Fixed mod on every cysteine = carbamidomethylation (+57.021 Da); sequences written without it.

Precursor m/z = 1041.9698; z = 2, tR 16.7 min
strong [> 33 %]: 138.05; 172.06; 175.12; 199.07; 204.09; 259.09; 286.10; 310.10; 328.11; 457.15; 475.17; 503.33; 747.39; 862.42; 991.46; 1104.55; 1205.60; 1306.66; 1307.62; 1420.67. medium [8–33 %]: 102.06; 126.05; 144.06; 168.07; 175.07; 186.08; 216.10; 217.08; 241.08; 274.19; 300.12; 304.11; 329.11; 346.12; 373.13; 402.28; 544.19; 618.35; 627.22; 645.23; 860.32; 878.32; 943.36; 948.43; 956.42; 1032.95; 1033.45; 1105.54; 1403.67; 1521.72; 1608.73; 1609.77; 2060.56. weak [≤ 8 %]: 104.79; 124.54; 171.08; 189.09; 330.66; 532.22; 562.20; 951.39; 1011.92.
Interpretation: [+42.0106]-ESSESTNTTIEDEDTKVR
Conf.: 99%
Competing matches: none
PTMs: acetylation on the N-terminus
Share of listed intensity explained: 76%
Cleavages seen: 17 of 17
Protein match: Calcium/calmodulin-dependent protein kinase type II subunit alpha (CAMK2A, Q9UQM7)
Position in protein: 329-346
Protein's organism: Homo sapiens
Order not shown by the fragments: none
Assignments:
175.12 → y1
274.19 → y2
402.28 → y3
503.33 → y4
618.35 → y5
747.39 → y6
862.42 → y7
991.46 → y8
1104.55 → y9
1205.60 → y10
1306.66 → y11
1420.67 → y12
1521.72 → y13
956.42 → y17 2+
172.06 → b1
259.09 → b2
346.12 → b3
475.17 → b4
562.20 → b5
878.32 → b8
1403.67 → y12-NH3
241.08 → b2-H2O
328.11 → b3-H2O
457.15 → b4-H2O
544.19 → b5-H2O
645.23 → b6-H2O
860.32 → b8-H2O
144.06 → a1
1032.95 → prec-H2O 2+
1033.45 → prec-NH3 2+
171.08 → internal-ST-H2O
175.07 → internal-SS
189.09 → internal-ST
199.07 → internal-SE-H2O
216.10 → internal-TN
217.08 → internal-SE
286.10 → internal-SSE-H2O
304.11 → internal-SSE
102.06 → Imm-E

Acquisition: The biological source of the sample is Homo sapiens. Sample details: run type: fraction series; material: post-mortem brain tissue; clinical group: dementia; fraction: ERLIC fraction 18. The digestion used trypsin. How were the ions fragmented? By HCD.